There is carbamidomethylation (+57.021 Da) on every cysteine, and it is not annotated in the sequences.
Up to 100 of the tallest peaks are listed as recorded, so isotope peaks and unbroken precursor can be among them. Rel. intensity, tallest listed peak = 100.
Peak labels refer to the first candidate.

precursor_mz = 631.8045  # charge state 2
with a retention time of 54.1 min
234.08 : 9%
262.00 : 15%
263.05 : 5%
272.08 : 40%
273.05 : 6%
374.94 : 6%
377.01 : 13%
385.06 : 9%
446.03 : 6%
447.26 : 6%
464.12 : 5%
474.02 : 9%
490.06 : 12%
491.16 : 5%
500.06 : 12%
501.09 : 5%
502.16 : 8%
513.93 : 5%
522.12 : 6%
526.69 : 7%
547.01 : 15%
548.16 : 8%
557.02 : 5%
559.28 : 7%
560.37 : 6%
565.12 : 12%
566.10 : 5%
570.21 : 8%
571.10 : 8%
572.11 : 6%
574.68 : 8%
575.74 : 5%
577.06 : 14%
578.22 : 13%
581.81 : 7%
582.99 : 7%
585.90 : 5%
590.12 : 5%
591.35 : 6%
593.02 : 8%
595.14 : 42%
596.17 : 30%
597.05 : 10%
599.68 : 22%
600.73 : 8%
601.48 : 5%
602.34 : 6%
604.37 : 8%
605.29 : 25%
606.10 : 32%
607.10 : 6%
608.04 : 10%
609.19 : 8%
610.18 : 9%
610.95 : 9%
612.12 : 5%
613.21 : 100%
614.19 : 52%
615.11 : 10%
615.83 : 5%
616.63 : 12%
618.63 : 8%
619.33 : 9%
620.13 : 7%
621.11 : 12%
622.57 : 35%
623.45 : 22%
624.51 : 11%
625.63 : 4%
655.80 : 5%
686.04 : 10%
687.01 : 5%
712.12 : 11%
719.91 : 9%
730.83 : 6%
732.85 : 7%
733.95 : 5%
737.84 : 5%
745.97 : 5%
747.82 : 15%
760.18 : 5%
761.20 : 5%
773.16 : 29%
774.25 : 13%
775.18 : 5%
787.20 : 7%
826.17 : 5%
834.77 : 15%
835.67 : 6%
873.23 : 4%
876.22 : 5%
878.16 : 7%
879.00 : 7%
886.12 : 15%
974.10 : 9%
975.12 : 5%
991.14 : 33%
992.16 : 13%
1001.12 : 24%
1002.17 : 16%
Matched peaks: 234.08 a2, 262.00 b2, 272.08 y2, 377.01 b3, 385.06 y3, 490.06 b4, 491.16 b4 iso1, 500.06 y4, 574.68 y10²⁺, 577.06 b5, 622.57 precursor-H2O²⁺, 686.04 y6, 687.01 y6 iso1, 773.16 y7, 774.25 y7 iso1, 878.16 b8, 886.12 y8, 991.14 b9, 992.16 b9 iso1, 1001.12 y9, 1002.17 y9 iso1
Match: NFDLSDADIPR (secure, 99%)
Molecular formula: C54H83N15O20; Calculated mass: 1261.5939 Da; Mass error: +0.4 ppm; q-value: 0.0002; Observed mass: 1261.594 Da

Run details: The proteins were cleaved with trypsin. Fragmentation by CID. Expect fragment mass errors of up to 0.5 m/z.